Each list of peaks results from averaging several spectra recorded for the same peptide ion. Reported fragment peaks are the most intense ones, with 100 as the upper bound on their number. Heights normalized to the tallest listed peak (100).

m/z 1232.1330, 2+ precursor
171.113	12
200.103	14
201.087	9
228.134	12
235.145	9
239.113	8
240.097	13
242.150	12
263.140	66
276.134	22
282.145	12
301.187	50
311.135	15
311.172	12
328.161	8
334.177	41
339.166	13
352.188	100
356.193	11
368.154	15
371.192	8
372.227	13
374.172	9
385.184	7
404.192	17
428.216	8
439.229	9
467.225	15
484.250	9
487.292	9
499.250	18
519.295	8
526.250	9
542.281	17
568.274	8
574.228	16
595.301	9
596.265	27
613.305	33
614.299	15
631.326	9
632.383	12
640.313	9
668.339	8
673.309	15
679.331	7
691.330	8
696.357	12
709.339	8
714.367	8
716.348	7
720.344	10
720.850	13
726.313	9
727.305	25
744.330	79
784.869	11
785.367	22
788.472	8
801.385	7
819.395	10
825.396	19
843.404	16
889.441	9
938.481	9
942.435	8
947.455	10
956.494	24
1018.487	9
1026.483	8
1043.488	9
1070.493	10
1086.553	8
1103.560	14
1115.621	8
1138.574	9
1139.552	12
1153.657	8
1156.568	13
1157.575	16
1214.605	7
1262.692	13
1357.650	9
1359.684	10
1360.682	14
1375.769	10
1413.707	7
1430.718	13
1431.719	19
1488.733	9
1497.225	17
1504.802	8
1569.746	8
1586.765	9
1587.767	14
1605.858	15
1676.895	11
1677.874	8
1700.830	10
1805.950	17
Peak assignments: 301.187 is y3; 372.227 is y4; 519.295 is y5; 632.383 is y6; 640.313 is b6-H2O; 788.472 is y8; 942.435 is b9-NH3; 1070.493 is b10-H2O; 1115.621 is y11; 1262.692 is y12; 1375.769 is y13; 1504.802 is y14; 1586.765 is b14-H2O; 1587.767 is b14-NH3; 1605.858 is y15; 1676.895 is y16; 1677.874 is y16 13C; 1805.950 is y17
Top hit: NMPTTIEATELFQQAGVLFAPGK (prob. 99%)
Mods: none
Chemical formula: C111H175N27O34S
Bonds covered: 12 of 22
Protein's organism: Escherichia coli

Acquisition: organism=Escherichia coli. Fragmentation technique: HCD.